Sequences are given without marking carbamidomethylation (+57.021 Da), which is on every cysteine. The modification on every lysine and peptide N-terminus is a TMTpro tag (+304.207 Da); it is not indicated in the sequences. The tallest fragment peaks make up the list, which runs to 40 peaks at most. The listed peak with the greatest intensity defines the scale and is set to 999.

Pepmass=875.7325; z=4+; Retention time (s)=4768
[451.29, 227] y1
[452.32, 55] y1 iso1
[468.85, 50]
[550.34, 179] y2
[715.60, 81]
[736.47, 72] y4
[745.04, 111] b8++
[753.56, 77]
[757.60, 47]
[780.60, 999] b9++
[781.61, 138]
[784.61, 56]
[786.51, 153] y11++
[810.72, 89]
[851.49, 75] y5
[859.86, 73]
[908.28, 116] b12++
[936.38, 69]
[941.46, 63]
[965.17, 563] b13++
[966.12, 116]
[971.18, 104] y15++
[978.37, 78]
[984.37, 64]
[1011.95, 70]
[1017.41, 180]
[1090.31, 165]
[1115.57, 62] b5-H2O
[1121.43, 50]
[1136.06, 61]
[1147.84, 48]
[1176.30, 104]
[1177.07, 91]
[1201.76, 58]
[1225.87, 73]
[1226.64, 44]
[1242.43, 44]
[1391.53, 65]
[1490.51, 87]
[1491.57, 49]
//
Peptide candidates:
1. KPADLQNLAPGTNPPFMTFDGEVK - 90%
Modified residues: only the fixed ones
Precursor mass error: +0.2 ppm
Explained intensity: 55%
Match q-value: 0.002
Source protein: Chloride intracellular channel protein 6 (CLIC6, Q96NY7)
Location: 514-537
Species: Homo sapiens

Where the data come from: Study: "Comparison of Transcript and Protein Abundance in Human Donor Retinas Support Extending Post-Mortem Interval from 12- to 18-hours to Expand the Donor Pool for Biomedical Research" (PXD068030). Taxon: Homo sapiens. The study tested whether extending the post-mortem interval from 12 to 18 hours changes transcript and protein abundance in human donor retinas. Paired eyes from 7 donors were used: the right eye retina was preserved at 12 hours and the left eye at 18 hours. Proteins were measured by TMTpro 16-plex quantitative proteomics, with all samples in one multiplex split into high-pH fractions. Sample details: material: retina (macular punch inferior to fovea); mixed in multiplex: post-mortem interval 12 h and 18 h, 7 donors; fraction: high pH fraction 31% acetonitrile. Protease used: trypsin. Spectra were acquired by CID fragmentation; the instrument was Orbitrap Eclipse. The fragment scans are low resolution (about ±0.5 m/z).